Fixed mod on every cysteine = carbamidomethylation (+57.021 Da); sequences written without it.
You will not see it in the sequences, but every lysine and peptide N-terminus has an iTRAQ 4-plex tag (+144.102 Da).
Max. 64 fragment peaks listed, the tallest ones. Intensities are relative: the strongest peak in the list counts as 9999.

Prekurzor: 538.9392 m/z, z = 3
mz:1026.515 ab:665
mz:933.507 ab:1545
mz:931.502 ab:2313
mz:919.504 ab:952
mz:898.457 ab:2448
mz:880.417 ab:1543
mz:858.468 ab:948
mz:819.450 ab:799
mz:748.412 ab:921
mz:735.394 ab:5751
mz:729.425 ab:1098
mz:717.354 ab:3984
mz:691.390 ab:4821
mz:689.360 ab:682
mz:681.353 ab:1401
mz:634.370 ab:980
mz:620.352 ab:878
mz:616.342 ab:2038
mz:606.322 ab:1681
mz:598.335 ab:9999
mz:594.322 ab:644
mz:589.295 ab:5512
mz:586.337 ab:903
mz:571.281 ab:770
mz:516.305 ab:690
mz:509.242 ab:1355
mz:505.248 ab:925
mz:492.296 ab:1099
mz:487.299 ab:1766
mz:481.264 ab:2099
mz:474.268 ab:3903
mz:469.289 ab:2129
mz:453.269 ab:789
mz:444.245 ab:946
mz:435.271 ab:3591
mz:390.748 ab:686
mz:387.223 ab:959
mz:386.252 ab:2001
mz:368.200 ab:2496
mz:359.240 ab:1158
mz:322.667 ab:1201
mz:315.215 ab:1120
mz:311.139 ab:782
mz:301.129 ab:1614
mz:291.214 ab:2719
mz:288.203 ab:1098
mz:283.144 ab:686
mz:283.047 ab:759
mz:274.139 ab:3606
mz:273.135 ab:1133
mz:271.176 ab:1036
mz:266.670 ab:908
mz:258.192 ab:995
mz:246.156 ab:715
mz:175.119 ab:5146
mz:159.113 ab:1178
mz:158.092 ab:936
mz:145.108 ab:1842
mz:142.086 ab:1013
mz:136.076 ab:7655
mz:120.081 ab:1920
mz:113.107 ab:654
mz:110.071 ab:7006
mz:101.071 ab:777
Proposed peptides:
  LTDN[Deamidated]QYHYFLR, 99%
Formula: C72[13C]3H107N18[15N]O21 | Calculated mass: 1613.7960 Da | Error: -0.1 ppm | Matched intensity: 61% | Cleavages seen: 10 of 10 | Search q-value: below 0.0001 | Observed mass: 1613.796 Da
Explained peaks:
598.335 y4
136.076 immonium Y
110.071 immonium H
735.394 y5
589.295 b4
175.119 y1
717.354 b5
474.268 b3
435.271 y3
368.200 y5 2+
898.457 y6
120.081 immonium F
145.108 intact tag
301.129 internal YH
880.417 b6
509.242 b7 2+
359.240 b2
273.135 internal YH-CO
288.203 y2
271.176 y2-NH3
258.192 b1
158.092 y1-NH3
505.248 y7-NH3 2+
311.139 internal YF
101.071 immonium Q
283.144 internal YF-CO
689.360 a5
1026.515 y7

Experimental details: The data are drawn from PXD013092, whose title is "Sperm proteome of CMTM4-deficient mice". The biological source of the sample is Mus musculus. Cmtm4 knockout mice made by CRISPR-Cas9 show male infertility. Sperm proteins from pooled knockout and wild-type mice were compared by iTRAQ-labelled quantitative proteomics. The enzyme used for digestion was trypsin. The instrument in this experiment was Q Exactive.